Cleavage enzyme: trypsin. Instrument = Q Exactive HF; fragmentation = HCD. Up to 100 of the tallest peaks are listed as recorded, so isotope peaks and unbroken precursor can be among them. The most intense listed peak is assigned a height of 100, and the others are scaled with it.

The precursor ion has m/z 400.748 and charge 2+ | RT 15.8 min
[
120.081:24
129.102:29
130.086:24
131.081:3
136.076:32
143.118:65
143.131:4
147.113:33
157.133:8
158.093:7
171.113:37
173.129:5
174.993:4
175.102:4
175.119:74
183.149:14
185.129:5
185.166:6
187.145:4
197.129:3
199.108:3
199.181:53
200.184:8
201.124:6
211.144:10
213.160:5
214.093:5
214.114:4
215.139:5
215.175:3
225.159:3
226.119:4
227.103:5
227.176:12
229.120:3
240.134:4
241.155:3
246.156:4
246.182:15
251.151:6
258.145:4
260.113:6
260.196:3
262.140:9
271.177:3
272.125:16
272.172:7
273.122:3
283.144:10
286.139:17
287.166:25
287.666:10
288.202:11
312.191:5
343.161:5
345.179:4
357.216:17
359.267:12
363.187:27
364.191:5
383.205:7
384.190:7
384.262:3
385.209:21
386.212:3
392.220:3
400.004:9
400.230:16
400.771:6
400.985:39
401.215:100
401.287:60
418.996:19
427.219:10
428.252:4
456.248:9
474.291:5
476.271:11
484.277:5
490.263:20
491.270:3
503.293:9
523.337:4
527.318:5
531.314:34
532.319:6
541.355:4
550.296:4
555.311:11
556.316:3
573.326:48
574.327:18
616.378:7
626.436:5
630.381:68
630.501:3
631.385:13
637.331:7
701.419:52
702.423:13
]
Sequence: VAVGDLVK - probable
PTMs: none | Backbone bonds with an ion: 7 of 7 | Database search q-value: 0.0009 | Residues the ladder does not order: none
Explained peaks: 129.102 [y1-H2O] | 130.086 [y1-NH3] | 143.118 [a2] | 147.113 [y1] | 171.113 [b2] | 246.182 [y2] | 272.125 [internal VGD] | 286.139 [internal GDL] | 343.161 [internal AVGD] | 359.267 [y3] | 385.209 [internal VGDL] | 386.212 [internal VGDL iso1] | 474.291 [y4] | 527.318 [a6] | 531.314 [y5] | 532.319 [y5 iso1] | 555.311 [b6] | 556.316 [b6 iso1] | 630.381 [y6] | 631.385 [y6 iso1] | 701.419 [y7] | 702.423 [y7 iso1]